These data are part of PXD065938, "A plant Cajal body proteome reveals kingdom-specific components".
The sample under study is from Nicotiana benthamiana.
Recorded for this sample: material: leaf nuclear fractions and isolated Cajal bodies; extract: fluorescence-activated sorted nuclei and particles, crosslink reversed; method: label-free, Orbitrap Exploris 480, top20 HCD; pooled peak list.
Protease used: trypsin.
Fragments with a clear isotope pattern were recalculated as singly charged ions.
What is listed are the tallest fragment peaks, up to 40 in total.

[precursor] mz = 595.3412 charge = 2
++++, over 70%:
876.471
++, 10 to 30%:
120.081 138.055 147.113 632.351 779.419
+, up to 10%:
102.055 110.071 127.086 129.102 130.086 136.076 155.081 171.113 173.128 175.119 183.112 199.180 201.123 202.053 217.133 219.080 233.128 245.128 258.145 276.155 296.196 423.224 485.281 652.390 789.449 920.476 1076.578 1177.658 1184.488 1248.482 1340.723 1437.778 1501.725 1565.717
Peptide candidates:
#1 ISIPFFVNPR | 99%
Modified residues: none
Monoisotopic mass: 1188.6655 Da
Mass error: +1.9 ppm
Precursor neutral mass: 1188.668 Da
Order not fixed by the main ion series: V7-P9
Identified fragments: immonium F = 120.081, a2 = 173.128, y1 = 175.119, b2-H2O = 183.112, b2 = 201.123, int PF-CO = 217.133, int PF = 245.128, b3-H2O = 296.196, y4 = 485.281, y5 = 632.351, y6 = 779.419, y7 = 876.471, y9 = 1076.578